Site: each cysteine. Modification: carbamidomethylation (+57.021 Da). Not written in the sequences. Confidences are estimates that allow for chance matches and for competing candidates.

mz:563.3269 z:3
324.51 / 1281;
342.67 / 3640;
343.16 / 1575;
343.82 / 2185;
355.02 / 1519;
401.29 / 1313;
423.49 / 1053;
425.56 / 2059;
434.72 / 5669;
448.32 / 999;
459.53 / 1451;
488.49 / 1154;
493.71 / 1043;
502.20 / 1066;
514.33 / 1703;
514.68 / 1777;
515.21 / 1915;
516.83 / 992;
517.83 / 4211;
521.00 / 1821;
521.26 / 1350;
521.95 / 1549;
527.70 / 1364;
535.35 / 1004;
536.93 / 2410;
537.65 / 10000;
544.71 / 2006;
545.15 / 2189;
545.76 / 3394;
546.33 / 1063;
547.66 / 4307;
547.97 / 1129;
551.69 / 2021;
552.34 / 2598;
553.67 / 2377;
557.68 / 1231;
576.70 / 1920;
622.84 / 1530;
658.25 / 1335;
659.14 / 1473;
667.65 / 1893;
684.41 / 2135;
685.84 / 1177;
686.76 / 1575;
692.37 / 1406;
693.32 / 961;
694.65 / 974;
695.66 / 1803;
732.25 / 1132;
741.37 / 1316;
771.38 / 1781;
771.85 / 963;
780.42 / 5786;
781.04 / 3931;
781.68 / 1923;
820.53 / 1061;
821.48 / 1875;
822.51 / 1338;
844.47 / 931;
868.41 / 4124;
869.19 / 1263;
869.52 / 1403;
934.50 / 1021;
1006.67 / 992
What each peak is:
780.42 y13++
434.72 y7++
868.41 y7
342.67 y5++
684.41 y5
771.38 y6
459.53 b8++
692.37 b6
401.29 y3
732.25 y12++
820.53 b7
Proposed peptide: KPFYVGKPSPWIIR, probability 0.99
Mass error: -1.2 ppm; Matched intensity: 23%; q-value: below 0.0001; Protein match: Ribonucleotide monophosphatase NagD (nagD, P0AF25); Location: 170-183; Residues the ladder does not order: F3-G6, P10-W11, I12-R14

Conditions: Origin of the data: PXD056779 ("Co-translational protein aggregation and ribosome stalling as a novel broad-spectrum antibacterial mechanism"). The material is from Escherichia coli. Sample details: material: cells. Digestion: trypsin. MS/MS acquired on LTQ Orbitrap Elite. MS2 resolution: low (0.5 m/z tolerance).